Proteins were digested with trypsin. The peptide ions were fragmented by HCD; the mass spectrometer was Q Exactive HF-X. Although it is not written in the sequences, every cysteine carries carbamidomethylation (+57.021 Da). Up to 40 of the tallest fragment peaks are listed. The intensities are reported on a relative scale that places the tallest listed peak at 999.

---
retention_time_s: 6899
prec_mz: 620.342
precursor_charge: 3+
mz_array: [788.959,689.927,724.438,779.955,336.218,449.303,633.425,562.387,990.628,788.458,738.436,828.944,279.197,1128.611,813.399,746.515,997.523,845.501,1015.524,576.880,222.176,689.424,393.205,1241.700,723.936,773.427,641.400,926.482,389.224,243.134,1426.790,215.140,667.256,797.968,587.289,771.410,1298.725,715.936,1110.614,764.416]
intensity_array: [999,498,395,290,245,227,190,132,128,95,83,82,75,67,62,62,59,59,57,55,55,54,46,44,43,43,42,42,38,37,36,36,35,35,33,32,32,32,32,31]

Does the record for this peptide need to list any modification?
Yes. To be listed: phosphorylation on S4, a heavy SILAC label on R7 and a SILAC label on K17.

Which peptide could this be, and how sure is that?
ALES[Phospho]PER[Label:13C(6)]PFLAILGGAK[Label:2H(4)] - 0.99

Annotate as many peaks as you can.
215.140 [internal-LE-CO], 222.176 [y2], 243.134 [internal-LE], 279.197 [y3], 336.218 [y4], 389.224 [internal-PER[Label:13C(6)]], 449.303 [y5], 562.387 [y6], 576.880 [y11^2+], 633.425 [y7], 641.400 [y12^2+], 689.927 [y13^2+], 724.438 [y14-H3PO4^2+], 746.515 [y8], 764.416 [y14-H2O^2+], 771.410 [b7-H3PO4], 773.427 [y14^2+], 788.959 [y15-H3PO4^2+], 828.944 [y15-H2O^2+], 845.501 [y16-H3PO4^2+], 990.628 [y10], 1015.524 [b9-H3PO4], 1128.611 [b10-H3PO4]

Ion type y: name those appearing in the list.
y2, y3, y4, y5, y6, y7, y8, y10, y11, y12, y13 and y14.